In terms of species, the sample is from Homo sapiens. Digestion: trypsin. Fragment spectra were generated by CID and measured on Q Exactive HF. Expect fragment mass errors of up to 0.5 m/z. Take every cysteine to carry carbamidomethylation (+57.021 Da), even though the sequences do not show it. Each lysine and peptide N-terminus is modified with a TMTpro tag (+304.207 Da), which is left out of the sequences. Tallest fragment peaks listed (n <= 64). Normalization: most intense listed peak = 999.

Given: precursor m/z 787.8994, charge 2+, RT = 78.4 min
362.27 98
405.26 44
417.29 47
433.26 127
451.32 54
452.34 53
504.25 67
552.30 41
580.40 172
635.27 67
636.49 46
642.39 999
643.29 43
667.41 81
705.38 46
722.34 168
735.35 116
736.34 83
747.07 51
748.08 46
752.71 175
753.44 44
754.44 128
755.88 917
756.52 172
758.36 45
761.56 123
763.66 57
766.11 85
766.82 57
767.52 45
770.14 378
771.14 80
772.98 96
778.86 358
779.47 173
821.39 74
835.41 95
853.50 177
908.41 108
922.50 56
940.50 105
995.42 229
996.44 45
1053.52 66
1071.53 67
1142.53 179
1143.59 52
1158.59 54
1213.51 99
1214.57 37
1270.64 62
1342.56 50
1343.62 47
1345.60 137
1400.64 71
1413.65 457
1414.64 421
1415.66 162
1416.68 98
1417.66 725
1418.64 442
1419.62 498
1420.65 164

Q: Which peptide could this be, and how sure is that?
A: GAFSSVSMSGGAGR
Estimated confidence: almost certain, 99%
Not ruled out: n/a

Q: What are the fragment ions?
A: 778.86 -> p-H2O²⁺; 995.42 -> y11; 1142.53 -> y12; 853.50 -> b6; 580.40 -> b3; 722.34 -> y8; 754.44 -> b5; 433.26 -> b2; 908.41 -> y10; 940.50 -> b7; 1213.51 -> y13; 362.27 -> b1; 835.41 -> b6-H2O; 667.41 -> b4; 821.39 -> y9; 1400.64 -> b13; 635.27 -> y7; 504.25 -> y6; 1071.53 -> b8; 1053.52 -> b8-H2O; 922.50 -> b7-H2O; 1158.59 -> b9; 1143.59 -> y12 isotope; 417.29 -> y5; 705.38 -> y8-NH3; 996.44 -> y11 isotope; 405.26 -> a2; 552.30 -> a3; 1214.57 -> y13 isotope

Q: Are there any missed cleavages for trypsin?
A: Missed cleavages: none.

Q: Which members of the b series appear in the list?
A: b1, b2, b3, b4, b5, b6, b7, b8, b9 and b13.

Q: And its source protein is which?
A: Keratin, type II cytoskeletal 4 (KRT4, P19013), residues 28 to 41.